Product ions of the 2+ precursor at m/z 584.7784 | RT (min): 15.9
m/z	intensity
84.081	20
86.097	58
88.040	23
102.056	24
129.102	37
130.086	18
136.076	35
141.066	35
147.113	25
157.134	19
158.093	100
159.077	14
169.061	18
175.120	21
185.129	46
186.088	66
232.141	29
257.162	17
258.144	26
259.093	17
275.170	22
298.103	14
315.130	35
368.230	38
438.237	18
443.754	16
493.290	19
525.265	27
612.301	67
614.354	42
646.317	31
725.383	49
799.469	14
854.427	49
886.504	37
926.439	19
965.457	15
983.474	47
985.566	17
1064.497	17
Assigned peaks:
84.08,imm K-NH3
86.10,imm L/I
102.06,imm E
129.10,y1-H2O
130.09,y1-NH3
136.08,imm Y
147.11,y1
158.09,a2
169.06,b2-NH3
186.09,b2
257.16,y2-H2O
258.14,y2-NH3
259.09,int. EE
275.17,y2
298.10,b3-NH3
315.13,b3
438.24,y3
525.27,y4
612.30,y5
725.38,y6
854.43,y7
965.46,y8-H2O
983.47,y8
Top candidate: NAEELSSYQK (near certain)
Modifications: none
Theoretical neutral mass: 1167.5408 Da
Precursor error: +1.3 ppm
Explained intensity: 65%
Neutral mass: 1167.542 Da

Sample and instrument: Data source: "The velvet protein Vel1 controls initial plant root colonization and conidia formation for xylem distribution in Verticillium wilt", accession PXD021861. Biological source: Verticillium dahliae JR2. The sample: strain: JR2; material: vegetative mycelium; medium: potato dextrose medium; time: 72 h growth; extract: GFP-Trap affinity pull-down eluate. The protein sample was treated with trypsin for digestion. MS2 spectra: HCD, acquired on Q Exactive HF.